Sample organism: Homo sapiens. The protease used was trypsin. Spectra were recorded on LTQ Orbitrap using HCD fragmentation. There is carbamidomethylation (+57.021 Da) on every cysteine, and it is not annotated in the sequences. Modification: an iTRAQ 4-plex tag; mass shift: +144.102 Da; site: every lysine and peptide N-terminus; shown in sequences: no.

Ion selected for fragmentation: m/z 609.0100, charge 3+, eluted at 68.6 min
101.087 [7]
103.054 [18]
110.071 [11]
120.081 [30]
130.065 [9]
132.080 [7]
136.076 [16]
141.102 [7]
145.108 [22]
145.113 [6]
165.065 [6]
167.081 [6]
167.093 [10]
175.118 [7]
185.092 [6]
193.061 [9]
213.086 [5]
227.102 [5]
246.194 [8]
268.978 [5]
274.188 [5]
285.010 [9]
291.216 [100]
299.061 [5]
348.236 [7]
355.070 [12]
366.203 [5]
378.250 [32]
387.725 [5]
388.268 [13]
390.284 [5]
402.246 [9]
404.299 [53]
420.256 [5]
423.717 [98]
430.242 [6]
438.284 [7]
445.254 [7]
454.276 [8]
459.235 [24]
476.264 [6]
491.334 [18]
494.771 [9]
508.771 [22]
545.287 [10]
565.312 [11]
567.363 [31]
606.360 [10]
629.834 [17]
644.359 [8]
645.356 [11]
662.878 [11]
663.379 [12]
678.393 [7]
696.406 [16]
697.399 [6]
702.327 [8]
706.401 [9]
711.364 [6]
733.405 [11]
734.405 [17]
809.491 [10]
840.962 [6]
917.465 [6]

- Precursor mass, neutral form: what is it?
  1824.008 Da, calculated as (m/z − 1.00728) × 3.

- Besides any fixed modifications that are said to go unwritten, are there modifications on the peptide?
  Modifications to report: none.

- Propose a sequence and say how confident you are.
  - GMLREDAVLEYLK (0.99)

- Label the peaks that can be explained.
  imm(Y) at 136.08, tag ion at 145.11, y1-NH3 at 274.19, y1 at 291.22, b5++ at 366.20, y2 at 404.30, b6++ at 423.72, b7++ at 459.24, b8++ at 508.77, b9++ at 565.31, y3 at 567.36, b10++ at 629.83, y4-H2O at 678.39, y4 at 696.41, b11++ at 711.36, y5 at 809.49, b7 at 917.47

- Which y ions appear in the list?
  y1, y2, y3, y4 and y5.